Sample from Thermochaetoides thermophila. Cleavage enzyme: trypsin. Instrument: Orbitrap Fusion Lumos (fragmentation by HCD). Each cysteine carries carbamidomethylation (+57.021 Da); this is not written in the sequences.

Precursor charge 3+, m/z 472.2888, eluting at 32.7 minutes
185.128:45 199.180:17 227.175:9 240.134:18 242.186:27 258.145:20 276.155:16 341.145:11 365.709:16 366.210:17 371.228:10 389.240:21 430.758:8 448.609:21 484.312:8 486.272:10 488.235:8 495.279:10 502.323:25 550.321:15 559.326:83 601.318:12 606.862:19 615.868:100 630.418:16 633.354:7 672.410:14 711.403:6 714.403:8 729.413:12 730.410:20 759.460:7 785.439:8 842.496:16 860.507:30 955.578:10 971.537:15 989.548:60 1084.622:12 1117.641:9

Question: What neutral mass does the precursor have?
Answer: The m/z less the proton mass (1.00728), all multiplied by 3, is 1413.845 Da.

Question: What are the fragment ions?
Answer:
276.155 y2
389.240 y3
502.323 y4
630.418 y5
759.460 y6
860.507 y7
430.758 y7++
989.548 y8
495.279 y8++
1117.641 y9
559.326 y9++
615.868 y10++
672.410 y11++
448.609 y11+++
185.128 b2
785.439 b7
258.145 y2-H2O
371.228 y3-H2O
484.312 y4-H2O
842.496 y7-H2O
971.537 y8-H2O
486.272 y8-H2O++
550.321 y9-H2O++
606.862 y10-H2O++
199.180 internal-LL-CO
227.175 internal-LL
242.186 internal-LK
488.235 internal-KETE

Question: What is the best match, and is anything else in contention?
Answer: ALLKETEKLLEK (prob. 0.99)